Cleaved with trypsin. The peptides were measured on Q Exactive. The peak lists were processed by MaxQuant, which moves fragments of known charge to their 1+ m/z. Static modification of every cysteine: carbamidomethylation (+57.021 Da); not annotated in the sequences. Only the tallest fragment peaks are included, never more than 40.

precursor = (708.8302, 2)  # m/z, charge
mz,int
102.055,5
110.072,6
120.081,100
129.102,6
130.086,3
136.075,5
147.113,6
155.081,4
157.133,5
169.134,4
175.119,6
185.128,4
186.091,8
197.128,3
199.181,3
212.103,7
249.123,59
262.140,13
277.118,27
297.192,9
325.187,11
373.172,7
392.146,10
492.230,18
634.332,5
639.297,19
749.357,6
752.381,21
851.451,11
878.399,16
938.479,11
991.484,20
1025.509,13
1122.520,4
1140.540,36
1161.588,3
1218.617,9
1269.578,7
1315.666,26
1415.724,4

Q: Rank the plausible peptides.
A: FEDSSVLFTEDK [secure, 99%]

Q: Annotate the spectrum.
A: 102.055 immonium E; 120.081 immonium F; 129.102 y1-H2O; 130.086 y1-NH3; 147.113 y1; 249.123 a2; 262.140 y2; 277.118 b2; 373.172 y3-H2O; 392.146 b3; 492.230 y4; 639.297 y5; 752.381 y6; 851.451 y7; 938.479 y8; 1025.509 y9; 1140.540 y10; 1269.578 y11